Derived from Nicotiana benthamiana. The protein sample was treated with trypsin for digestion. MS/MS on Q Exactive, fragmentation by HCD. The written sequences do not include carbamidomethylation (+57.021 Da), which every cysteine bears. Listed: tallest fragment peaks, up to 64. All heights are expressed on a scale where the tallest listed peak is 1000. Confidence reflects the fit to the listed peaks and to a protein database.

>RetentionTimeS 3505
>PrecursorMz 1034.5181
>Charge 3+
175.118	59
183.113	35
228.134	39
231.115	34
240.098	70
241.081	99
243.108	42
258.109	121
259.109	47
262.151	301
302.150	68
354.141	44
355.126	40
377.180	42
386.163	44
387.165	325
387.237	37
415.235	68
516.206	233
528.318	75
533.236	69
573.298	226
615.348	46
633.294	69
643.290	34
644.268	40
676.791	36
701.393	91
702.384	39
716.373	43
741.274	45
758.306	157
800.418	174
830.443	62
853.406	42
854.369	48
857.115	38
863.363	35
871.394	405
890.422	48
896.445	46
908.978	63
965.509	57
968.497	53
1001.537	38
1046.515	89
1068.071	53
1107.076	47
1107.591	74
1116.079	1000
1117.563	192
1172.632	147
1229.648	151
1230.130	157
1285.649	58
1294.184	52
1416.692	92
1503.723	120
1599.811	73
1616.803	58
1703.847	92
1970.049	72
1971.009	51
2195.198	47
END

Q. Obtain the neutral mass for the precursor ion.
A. M = (m/z − 1.00728) × 3 = 3100.532 Da.

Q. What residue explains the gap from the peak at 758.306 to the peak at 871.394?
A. Peak-to-peak difference 113.088; matches leucine or isoleucine (L/I), residue mass 113.084.

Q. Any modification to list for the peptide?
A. Yes, specifically cyclisation to pyroglutamate on the N-terminus.

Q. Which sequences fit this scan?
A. {"(pyro)-QFQEQNLPGFLLSLSGELASEEKPVDSR": 0.99}

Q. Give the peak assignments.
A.
175.118,y1 +R
262.151,y2 +S
377.180,y3 +D
573.298,y5 +PV
701.393,y6 +K
830.443,y7 +E
1046.515,y9 +SE
1117.563,y10 +A
1416.692,y13 +GEL
1503.723,y14 +S
1616.803,y15 +L
1703.847,y16 +S
908.978,y17++ +L
965.509,y18++ +L
1116.079,y21++ +PGF
1172.632,y22++ +L
1229.648,y23++ +N
259.109,b2 +(pyro)-QF
387.165,b3 +Q
516.206,b4 +E
644.268,b5 +Q
758.306,b6 +N
871.394,b7 +L
1599.811,y15-NH3
1107.076,y21-H2O++
741.274,b6-NH3
854.369,b7-NH3
231.115,a2
228.134,int(NL)
240.098,int(QE-H2O)
243.108,int(QN)
258.109,int(QE)
302.150,int(PGF)
386.163,int(QEQ)
415.235,int(LPGF)
528.318,int(PGFLL)
533.236,int(FQEQ)
615.348,int(PGFLLS)

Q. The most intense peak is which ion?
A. The ion at m/z 1116.079 is y21++, corresponding to the last 21 residues (PGFLLSLSGELASEEKPVDSR), charge 2+.

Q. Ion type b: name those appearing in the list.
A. b2, b3, b4, b5, b6 and b7.

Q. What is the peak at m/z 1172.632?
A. Assignment for m/z 1172.632: y22++, i.e. the last 22 residues (LPGFLLSLSGELASEEKPVDSR), charge 2+.

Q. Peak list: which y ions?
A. y1, y2, y3, y5, y6, y7, y9, y10, y13, y14, y15, y16, y17, y18, y21, y22 and y23.